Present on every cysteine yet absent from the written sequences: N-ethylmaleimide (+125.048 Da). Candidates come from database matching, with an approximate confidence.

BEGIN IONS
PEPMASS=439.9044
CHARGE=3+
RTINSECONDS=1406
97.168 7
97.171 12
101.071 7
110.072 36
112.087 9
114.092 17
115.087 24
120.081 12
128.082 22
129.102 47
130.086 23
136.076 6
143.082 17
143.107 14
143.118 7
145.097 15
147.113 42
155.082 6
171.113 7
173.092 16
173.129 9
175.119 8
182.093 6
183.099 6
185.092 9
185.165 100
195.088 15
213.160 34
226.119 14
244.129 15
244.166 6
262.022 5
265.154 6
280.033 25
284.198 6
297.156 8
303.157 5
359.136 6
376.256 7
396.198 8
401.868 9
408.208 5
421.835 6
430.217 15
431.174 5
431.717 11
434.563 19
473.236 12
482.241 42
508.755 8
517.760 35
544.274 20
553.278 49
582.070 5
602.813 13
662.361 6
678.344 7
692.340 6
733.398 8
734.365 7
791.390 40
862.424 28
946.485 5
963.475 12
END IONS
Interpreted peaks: 115.09 is AA-28 internal, 129.10 is y1-18, 130.09 is y1-17, 143.08 is AA internal, 143.12 is VA-28 internal, 145.10 is AT-28 internal, 147.11 is y1, 155.08 is AT-18 internal, 171.11 is VA internal, 173.09 is AT internal, 185.17 is a2, 213.16 is b2, 226.12 is AAT-18 internal, 244.13 is AAT internal, 284.20 is b3, 376.26 is y3, 396.20 is y7^2, 431.72 is y8^2, 473.24 is y9-18^2, 482.24 is y9^2, 508.76 is y10-18^2, 517.76 is y10^2, 544.27 is y11-18^2, 553.28 is y11^2, 602.81 is y12^2, 734.37 is y6, 791.39 is y7, 862.42 is y8, 963.48 is y9
Putative IDs:
1. IVAATAGNEDTKK (near certain)
Elemental formula: C55H96N16O21 | Calculated mass: 1316.6936 Da | Precursor mass error: -1.7 ppm | Intensity explained: 65% | Backbone bonds with an ion: 9 of 12 | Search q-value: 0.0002 | Source protein: Probable DNA mismatch repair protein Msh6 (Msh6, Q9VUM0) | Precursor neutral mass: 1316.691 Da | Order not fixed by the main ion series: N8-D10, T11-K12

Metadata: Organism: Drosophila melanogaster. Conditions of this sample: strain: S2R+; material: cells; genotype: control knockdown (lacZ dsRNA). The protease here was trypsin. MS/MS on Q Exactive Plus, fragmentation by HCD.